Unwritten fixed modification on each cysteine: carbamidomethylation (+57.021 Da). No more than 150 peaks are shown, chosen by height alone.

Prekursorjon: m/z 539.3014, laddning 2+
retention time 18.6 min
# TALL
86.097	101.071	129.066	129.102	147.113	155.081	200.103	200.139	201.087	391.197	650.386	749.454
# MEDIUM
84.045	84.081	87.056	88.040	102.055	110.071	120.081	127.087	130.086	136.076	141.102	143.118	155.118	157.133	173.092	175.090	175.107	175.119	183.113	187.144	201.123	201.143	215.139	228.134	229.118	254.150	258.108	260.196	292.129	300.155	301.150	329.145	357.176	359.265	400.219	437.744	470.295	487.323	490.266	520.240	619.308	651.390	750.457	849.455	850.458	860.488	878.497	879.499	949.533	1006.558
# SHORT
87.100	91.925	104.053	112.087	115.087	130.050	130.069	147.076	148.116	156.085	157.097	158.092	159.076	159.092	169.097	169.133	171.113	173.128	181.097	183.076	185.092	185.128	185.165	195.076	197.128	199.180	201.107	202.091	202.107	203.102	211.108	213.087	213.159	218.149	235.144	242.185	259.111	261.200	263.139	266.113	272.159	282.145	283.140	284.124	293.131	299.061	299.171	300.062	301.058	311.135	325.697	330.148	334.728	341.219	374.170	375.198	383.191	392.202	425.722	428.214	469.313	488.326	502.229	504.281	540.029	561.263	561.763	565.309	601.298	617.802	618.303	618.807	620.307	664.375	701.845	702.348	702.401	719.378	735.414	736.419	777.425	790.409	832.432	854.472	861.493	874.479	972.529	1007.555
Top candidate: AGAEVYQVLK
Assignment confidence: high
Mods: none | Chemical formula: C49H80N12O15 | Error: +1.5 ppm | Share of listed intensity explained: 71% | Backbone bonds with an ion: 9 of 9 | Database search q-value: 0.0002 | Protein match: Enolase (eno, B5Y9E0) | Taxon: Coprothermobacter proteolyticus | Neutral mass: 1076.588 Da | Order not fixed by the main ion series: none
Ions assigned: 84.045 (immonium E-H2O); 84.081 (immonium K-NH3); 86.097 (immonium L/I); 87.100 (immonium L/I iso1); 101.071 (a2); 102.055 (immonium E); 129.066 (b2); 129.102 (y1-H2O); 130.069 (b2 iso1); 130.086 (y1-NH3); 136.076 (immonium Y); 147.113 (y1); 148.116 (y1 iso1); 173.092 (internal AE-CO); 183.076 (internal AE-H2O); 185.165 (internal VL-CO); 200.103 (b3); 200.139 (internal QV-CO); 201.087 (internal AE); 201.107 (b3 iso1); 201.123 (internal EV-CO); 211.108 (internal EV-H2O); 213.159 (internal VL); 228.134 (internal QV); 229.118 (internal EV); 235.144 (internal VY-CO); 242.185 (y2-H2O); 258.108 (internal GAE); 259.111 (internal GAE iso1); 260.196 (y2); 261.200 (y2 iso1); 263.139 (internal VY); 282.145 (internal AEV-H2O); 292.129 (internal YQ); 293.131 (internal YQ iso1); 300.155 (internal AEV); 301.150 (a4); 311.135 (b4-H2O); 325.697 (y5²⁺); 329.145 (b4); 330.148 (b4 iso1); 341.219 (internal QVL); 357.176 (internal GAEV); 359.265 (y3); 391.197 (internal VYQ); 392.202 (internal VYQ iso1); 400.219 (a5); 428.214 (b5); 469.313 (y4-H2O); 470.295 (y4-NH3); 487.323 (y4); 488.326 (y4 iso1); 490.266 (internal VYQV); 504.281 (internal YQVL); 520.240 (internal EVYQ); 650.386 (y5); 651.390 (y5 iso1); 749.454 (y6); 750.457 (y6 iso1); 860.488 (y7-H2O); 861.493 (y7-H2O iso1); 878.497 (y7); 879.499 (y7 iso1); 949.533 (y8); 1006.558 (y9); 1007.555 (y9 iso1)

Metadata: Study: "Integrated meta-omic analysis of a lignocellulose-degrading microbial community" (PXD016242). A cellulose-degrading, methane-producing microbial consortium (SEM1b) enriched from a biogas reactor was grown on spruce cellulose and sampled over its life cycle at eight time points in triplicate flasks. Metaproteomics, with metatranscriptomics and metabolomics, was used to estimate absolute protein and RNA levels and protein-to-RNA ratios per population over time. Conditions of this sample: organism: SEM1b microbial consortium (Ruminiclostridium thermocellum, Coprothermobacter proteolyticus, Methanothermobacter thermautotrophicus and others); material: cells from culture; medium: spruce cellulose medium; time: 13 h. The proteins were cleaved with trypsin. The fragmentation method was HCD, and the measurements were made on Q Exactive.